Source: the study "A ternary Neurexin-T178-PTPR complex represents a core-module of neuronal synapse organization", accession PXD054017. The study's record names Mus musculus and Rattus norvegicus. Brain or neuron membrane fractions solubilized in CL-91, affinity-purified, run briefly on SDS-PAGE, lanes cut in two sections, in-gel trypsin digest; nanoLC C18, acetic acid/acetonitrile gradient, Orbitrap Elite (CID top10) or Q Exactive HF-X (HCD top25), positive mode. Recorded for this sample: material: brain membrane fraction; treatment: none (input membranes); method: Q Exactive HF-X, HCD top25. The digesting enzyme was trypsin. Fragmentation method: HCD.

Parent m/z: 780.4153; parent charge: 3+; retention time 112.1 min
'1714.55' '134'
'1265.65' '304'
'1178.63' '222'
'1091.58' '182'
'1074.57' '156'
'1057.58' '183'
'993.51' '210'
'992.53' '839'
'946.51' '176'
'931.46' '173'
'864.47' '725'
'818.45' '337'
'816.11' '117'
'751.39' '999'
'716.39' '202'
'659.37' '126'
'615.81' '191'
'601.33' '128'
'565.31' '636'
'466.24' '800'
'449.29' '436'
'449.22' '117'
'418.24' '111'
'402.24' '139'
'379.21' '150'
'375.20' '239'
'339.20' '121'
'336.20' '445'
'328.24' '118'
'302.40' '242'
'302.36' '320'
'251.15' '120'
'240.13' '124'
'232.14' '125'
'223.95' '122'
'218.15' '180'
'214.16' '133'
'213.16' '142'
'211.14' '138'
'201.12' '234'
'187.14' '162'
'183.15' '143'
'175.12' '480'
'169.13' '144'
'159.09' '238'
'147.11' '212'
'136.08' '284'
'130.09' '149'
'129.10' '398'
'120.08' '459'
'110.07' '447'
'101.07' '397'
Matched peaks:
m/z 175.12: y1
m/z 232.14: y2
m/z 379.21: y3
m/z 466.24: y4
m/z 565.31: y5
m/z 751.39: y6
m/z 864.47: y7
m/z 992.53: y8
m/z 1178.63: y10
m/z 1265.65: y11
m/z 336.20: b3
m/z 449.29: b4
m/z 818.45: b8
m/z 946.51: b9
m/z 1074.57: b10
m/z 449.22: y4-NH3
m/z 993.51: y18-H2O(2+)
m/z 615.81: b12-H2O(2+)
m/z 183.15: internal LP-CO
m/z 211.14: internal LP
m/z 251.15: internal HL
m/z 101.07: imm. Q
m/z 110.07: imm. H
m/z 120.08: imm. F
m/z 159.09: imm. W
Best hit: VVHLPGSQQQSSVQLWVSFGR
ID confidence: 99%
Modified residues: none | Molecular formula: C105H163N31O30 | Calculated mass: 2338.2182 Da | Mass error: +2.5 ppm | Explained intensity: 66% | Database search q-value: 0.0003 | Order not fixed by the main ion series: V1-H3, P5-Q8, S12-V13